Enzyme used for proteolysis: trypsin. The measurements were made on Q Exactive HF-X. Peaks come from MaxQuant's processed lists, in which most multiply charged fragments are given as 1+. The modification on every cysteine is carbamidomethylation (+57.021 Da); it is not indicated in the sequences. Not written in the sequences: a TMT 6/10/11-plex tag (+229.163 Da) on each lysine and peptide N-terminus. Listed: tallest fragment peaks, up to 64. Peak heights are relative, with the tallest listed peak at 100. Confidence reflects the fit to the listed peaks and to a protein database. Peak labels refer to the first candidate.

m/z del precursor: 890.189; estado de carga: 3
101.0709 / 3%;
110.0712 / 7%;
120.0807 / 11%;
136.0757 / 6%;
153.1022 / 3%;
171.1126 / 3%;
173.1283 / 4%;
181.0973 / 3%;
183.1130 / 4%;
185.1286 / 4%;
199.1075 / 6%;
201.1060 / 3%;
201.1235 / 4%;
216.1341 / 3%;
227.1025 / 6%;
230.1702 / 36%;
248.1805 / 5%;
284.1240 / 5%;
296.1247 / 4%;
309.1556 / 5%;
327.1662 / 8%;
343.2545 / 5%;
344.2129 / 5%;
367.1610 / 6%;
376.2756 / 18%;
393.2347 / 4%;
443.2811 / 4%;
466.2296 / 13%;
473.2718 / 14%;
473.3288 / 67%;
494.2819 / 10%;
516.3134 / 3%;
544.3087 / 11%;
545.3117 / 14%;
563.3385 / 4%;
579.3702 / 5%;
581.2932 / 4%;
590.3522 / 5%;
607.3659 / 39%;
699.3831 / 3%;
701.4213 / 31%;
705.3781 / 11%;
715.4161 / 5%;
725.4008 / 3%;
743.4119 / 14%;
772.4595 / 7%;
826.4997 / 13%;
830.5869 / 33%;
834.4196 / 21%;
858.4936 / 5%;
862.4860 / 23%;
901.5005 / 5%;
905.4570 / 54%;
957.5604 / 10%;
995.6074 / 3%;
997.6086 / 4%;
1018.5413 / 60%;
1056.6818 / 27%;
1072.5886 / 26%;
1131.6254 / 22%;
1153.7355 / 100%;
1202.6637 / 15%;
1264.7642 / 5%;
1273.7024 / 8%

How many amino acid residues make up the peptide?
18 amino acid residues.

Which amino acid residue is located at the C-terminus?
Lysine, symbol K.

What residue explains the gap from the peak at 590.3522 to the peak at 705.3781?
The step is 115.0259; aspartate (D) has residue mass 115.0269 and matches it.

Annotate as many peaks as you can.
376.2756,y1
830.5869,y3
1056.6818,y5
1153.7355,y6
344.2129,b1
443.2811,b2
590.3522,b3
705.3781,b4
834.4196,b5
905.4570,b6
1018.5413,b7
1131.6254,b8
1202.6637,b9
1273.7024,b10
1264.7642,y7-H2O
185.1286,int. AI
199.1075,int. EP-CO
227.1025,int. EP
120.0807,immonium F
230.1702,intact tag

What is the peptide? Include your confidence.
1. NVFDEAILAALEPPEPKK 98%

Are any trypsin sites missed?
The missed-cleavage count is 1, with no cut after K17.

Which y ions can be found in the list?
y1, y3, y5 and y6.

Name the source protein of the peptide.
Cell division control protein 42 homolog (CDC42, P60953), residues 167 to 184.

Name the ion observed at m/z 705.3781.
That's b4 at m/z 705.3781, in other words the first 4 residues (NVFD), charge 1+.